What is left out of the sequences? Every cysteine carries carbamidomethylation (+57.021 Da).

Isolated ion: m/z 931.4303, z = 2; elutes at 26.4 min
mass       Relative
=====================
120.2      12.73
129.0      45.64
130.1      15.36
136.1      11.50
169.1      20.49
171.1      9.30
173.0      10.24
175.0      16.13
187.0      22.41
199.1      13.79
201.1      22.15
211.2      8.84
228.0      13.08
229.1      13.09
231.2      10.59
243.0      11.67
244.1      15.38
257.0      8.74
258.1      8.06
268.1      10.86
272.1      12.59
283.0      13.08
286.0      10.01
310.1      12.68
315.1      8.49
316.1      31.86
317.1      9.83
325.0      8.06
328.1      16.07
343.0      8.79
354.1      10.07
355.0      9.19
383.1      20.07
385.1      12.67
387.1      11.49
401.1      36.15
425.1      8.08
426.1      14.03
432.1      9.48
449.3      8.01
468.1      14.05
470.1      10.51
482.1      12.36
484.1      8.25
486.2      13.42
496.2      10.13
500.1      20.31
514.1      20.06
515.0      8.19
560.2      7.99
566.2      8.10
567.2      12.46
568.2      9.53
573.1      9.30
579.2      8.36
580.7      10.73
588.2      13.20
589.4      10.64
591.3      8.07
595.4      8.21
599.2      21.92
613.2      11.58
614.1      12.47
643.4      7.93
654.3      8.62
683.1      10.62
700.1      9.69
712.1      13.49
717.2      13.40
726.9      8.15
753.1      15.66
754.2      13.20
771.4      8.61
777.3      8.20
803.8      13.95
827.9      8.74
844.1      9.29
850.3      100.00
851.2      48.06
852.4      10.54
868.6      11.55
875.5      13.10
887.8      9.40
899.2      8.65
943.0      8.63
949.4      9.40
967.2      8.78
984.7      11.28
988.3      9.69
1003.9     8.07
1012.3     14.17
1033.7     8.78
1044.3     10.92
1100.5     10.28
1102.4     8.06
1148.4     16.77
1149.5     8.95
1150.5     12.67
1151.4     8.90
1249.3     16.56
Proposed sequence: EGVDIVTCGTLEYYDK (confidence 0.99)
PTMs: only the fixed ones
Molecular formula: C81H124N18O30S
Theoretical neutral mass: 1860.8451 Da
Explained intensity: 24%
Bonds covered: 10 of 15
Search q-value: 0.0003
Protein match: Eukaryotic translation initiation factor 3 subunit D-1 (eIF3d1, Q9VCK0)
Taxon: Drosophila melanogaster
Residues the ladder does not order: E1-G2, G9-L11, Y14-K16
Peak annotations: 129.0 [y1-H2O+]; 136.1 [Imm-Y]; 169.1 [b2-H2O+]; 187.0 [b2+]; 268.1 [b3-H2O+]; 286.0 [b3+]; 383.1 [b4-H2O+]; 401.1 [b4+]; 425.1 [y3+]; 496.2 [b5-H2O+]; 514.1 [b5+]; 515.0 [b5+ 13C]; 588.2 [y4+]; 595.4 [b6-H2O+]; 613.2 [b6+]; 717.2 [y5+]; 988.3 [y8+]; 1148.4 [y9+]; 1149.5 [y9+ 13C]; 1249.3 [y10+]

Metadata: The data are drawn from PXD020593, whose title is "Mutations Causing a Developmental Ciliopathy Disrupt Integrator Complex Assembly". The study covers Drosophila melanogaster and Homo sapiens. The proteins underwent trypsin digestion. Data acquired on Orbitrap Fusion. MS2 resolution: low (0.5 m/z tolerance).